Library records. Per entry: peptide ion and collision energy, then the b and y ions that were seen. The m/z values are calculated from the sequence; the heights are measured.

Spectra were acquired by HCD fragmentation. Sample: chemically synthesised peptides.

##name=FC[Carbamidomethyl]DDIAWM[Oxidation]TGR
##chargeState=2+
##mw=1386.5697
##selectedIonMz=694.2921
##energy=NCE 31
mass/charge Abundance   annotation
===================================
175.119     120         y1
232.140     100         y2
308.106     520         b2
333.188     180         y3
423.133     170         b3
480.223     300         y4
538.160     400         b4
620.758     50          y10^2
651.244     60          b5
666.303     700         y5
722.281     30          b6
737.340     1000        y6
850.424     230         y7
965.451     220         y8
1080.478    660         y9
1240.509    80          y10
$$$$

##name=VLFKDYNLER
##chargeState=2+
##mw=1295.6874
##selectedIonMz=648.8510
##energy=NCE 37
mass/charge Abundance   annotation
===================================
175.119     290         y1
213.160     320         b2
304.162     40          y2
417.246     50          y3
469.241     220         y7^2
531.289     110         y4
542.775     120         y8^2
599.317     50          y9^2
603.350     10          b5
694.352     660         y5
809.379     1000        y6
937.474     490         y7
1084.542    520         y8
1197.626    50          y9
$$$$

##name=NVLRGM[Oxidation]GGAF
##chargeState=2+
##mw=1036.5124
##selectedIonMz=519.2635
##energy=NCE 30
mass/charge Abundance   annotation
===================================
166.086     1000        y1
214.119     320         b2
237.123     250         y2
327.203     40          b3
344.184     10          b6^2
351.166     30          y4
372.695     30          b7^2
401.205     160         b8^2
436.724     60          b9^2
462.242     10          y9^2
483.304     90          b4
540.325     20          b5
555.223     20          y6
687.361     110         b6
711.324     120         y7
744.382     50          b7
801.404     340         b8
824.408     610         y8
872.441     580         b9
923.477     20          y9
$$$$

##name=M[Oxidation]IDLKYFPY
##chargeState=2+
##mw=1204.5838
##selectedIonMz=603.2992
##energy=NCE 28
mass/charge Abundance   annotation
===================================
182.081     210         y1
261.127     90          b2
279.134     1000        y2
376.154     90          b3
426.202     70          y3
473.239     30          y7^2
489.238     60          b4
512.762     40          b8^2
617.333     30          b5
717.361     40          y5
780.396     100         b6
830.445     50          y6
927.464     480         b7
945.472     250         y7
1058.556    30          y8
$$$$